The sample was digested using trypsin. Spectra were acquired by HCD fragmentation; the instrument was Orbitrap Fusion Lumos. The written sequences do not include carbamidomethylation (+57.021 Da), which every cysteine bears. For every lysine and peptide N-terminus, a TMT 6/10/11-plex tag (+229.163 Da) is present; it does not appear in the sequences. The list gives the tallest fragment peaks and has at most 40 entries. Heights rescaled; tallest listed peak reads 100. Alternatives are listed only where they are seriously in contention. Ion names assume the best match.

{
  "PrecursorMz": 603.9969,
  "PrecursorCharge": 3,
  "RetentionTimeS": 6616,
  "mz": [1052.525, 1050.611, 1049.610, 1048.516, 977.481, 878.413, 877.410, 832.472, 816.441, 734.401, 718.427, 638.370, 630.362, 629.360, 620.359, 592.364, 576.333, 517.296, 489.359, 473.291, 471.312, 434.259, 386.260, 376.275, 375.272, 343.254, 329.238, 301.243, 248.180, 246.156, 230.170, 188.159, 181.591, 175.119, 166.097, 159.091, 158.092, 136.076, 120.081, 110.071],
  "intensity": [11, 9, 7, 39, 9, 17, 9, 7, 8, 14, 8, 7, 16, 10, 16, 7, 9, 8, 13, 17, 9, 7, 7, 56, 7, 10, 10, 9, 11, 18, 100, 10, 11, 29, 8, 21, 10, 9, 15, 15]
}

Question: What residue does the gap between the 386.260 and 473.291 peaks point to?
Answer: Measured gap 87.031 versus residue mass 87.032: a match to serine (S).

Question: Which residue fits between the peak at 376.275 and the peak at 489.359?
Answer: That is a gap of 113.084, so it matches leucine or isoleucine (L/I) (residue mass 113.084).

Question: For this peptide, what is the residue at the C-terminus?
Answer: Lysine (K)

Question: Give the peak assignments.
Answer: y1 (376.28), y2 (489.36), y4 (718.43), b2 (386.26), b3 (473.29), b4 (620.36), b5 (734.40), a4 (592.36), imm. F (120.08), cleaved tag (230.17)

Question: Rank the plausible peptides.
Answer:
- GVSFNESAADNLK: 99%